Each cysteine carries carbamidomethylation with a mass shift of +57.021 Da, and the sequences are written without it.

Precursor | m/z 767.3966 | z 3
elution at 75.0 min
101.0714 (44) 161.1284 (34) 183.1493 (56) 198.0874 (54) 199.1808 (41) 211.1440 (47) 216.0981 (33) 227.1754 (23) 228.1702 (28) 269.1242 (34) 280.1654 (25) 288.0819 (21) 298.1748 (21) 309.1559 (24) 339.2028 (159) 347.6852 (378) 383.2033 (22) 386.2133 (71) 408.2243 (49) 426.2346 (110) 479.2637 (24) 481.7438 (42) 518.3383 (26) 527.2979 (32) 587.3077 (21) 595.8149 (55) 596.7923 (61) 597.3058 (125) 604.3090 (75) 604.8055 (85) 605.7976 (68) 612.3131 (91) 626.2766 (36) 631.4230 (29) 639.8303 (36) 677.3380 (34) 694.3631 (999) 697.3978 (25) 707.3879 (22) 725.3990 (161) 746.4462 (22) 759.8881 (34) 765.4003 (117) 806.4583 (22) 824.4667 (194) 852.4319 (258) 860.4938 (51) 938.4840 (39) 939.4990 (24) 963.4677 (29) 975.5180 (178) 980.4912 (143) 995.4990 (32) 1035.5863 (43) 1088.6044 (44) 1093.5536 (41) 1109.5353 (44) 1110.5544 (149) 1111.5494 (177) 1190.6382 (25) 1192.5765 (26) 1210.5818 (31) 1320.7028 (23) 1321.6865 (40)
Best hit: PTVQWLVNGDPLQSAPPNPNR (99%)
Monoisotopic mass: 2299.1709 Da; Precursor mass error: -1.3 ppm; Explained intensity: 75%; Backbone bonds with an ion: 12 of 20; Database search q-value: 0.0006; Protein: Neurofascin (Nfasc, P97685); Protein positions: 366-386; Organism: Rattus norvegicus
Assignments: 101.0714 immonium Q; 183.1493 PL-CO internal; 198.0874 QS-H2O internal; 211.1440 PL internal; 216.0981 QS internal; 280.1654 b_3-H2O; 298.1748 b_3; 309.1559 PPN internal; 339.2028 PLQ internal; 347.6852 y_6 2+; 383.2033 y_7 2+; 386.2133 y_3; 408.2243 b_4-H2O; 426.2346 b_4; 481.7438 y_9-H2O 2+; 527.2979 VQWL internal; 587.3077 y_11-NH3 2+; 595.8149 y_11 2+; 597.3058 y_5; 612.3131 b_5; 677.3380 y_6-NH3; 694.3631 y_6; 697.3978 a_6; 707.3879 b_6-H2O; 725.3990 b_6; 765.4003 y_7; 806.4583 b_7-H2O; 824.4667 b_7; 852.4319 y_8; 963.4677 y_9-NH3; 980.4912 y_9; 1110.5544 b_10; 1111.5494 b_10 M+1; 1190.6382 y_11; 1320.7028 b_12

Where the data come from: The sample analysed here came from Rattus norvegicus. Sample details: strain: Sprague-Dawley; material: primary hippocampal neurons; extract: streptavidin pull-down of biotinylated proteins. Peptides were produced with trypsin as the protease. The fragmentation method was HCD.